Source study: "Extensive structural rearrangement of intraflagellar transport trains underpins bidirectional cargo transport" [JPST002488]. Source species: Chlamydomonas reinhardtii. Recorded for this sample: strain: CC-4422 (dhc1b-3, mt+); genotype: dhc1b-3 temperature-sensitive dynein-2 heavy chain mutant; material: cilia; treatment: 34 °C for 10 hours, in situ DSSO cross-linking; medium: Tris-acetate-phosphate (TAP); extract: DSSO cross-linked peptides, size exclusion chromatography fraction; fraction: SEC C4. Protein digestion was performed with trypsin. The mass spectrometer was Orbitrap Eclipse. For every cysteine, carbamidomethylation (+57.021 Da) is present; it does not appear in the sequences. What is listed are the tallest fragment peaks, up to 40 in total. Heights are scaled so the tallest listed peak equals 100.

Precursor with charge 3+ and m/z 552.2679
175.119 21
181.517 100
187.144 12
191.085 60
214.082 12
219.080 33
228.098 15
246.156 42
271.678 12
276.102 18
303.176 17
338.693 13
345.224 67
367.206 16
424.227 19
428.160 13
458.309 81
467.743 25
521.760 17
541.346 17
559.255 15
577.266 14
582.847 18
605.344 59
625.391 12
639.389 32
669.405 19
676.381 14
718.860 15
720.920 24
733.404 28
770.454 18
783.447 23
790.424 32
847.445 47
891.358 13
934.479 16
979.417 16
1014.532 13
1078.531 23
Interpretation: SMGSTLGSSGGGAM[Oxidation]LVAR
Conf.: near certain, 99%
Chemical formula: C65H115N21O25S2
Precursor error: +0.3 ppm
Cleavages seen: 13 of 17
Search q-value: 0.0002
Precursor neutral mass: 1653.782 Da
Labelled peaks: 175.119 y1; 246.156 y2; 345.224 y3; 458.309 y4; 605.344 y5; 303.176 y5++; 676.381 y6; 338.693 y6++; 733.404 y7; 367.206 y7++; 790.424 y8; 847.445 y9; 424.227 y9++; 934.479 y10; 467.743 y10++; 1078.531 y12; 718.860 y16++; 219.080 b2; 276.102 b3; 577.266 b6; 979.417 b12; 541.346 y5-CH4SO; 669.405 y7-CH4SO; 783.447 y9-CH4SO; 1014.532 y12-CH4SO; 559.255 b6-H2O; 191.085 a2